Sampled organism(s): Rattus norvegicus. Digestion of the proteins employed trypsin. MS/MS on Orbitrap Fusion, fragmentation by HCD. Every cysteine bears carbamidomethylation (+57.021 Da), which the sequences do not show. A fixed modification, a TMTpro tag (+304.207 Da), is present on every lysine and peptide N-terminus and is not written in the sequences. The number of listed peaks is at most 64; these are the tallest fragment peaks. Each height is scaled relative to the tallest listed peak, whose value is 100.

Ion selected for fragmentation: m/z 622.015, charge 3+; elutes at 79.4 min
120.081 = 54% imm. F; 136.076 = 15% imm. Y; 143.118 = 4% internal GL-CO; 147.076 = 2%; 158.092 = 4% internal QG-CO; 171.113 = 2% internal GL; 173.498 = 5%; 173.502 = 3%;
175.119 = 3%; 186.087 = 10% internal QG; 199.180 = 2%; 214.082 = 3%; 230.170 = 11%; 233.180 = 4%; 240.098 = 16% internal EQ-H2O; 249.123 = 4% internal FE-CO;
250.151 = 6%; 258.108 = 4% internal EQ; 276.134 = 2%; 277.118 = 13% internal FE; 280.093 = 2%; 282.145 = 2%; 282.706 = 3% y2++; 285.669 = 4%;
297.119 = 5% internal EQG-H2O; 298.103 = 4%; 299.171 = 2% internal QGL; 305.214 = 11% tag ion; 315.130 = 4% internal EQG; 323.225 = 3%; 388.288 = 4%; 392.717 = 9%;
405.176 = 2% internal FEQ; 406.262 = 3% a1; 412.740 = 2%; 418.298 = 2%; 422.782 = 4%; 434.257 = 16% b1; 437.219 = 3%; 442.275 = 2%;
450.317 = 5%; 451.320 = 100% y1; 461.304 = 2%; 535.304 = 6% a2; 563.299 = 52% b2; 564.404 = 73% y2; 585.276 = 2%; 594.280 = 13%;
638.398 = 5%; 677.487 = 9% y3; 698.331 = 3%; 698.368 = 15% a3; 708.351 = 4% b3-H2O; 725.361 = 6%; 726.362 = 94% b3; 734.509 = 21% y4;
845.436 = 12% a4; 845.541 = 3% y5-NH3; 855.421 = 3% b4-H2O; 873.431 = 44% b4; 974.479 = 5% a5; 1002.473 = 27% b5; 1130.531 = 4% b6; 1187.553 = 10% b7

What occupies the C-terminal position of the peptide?
Residue: lysine (K).

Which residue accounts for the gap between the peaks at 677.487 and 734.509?
Between the peaks lies a gap of 57.022, matching glycine (G), for which the residue mass is 57.021.

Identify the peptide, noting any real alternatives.
EEYFEQGLLK (very high)

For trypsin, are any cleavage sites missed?
Zero missed sites.

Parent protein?
Receptor-type tyrosine-protein phosphatase zeta (Ptprz1, Q62656), residues 1274 to 1283.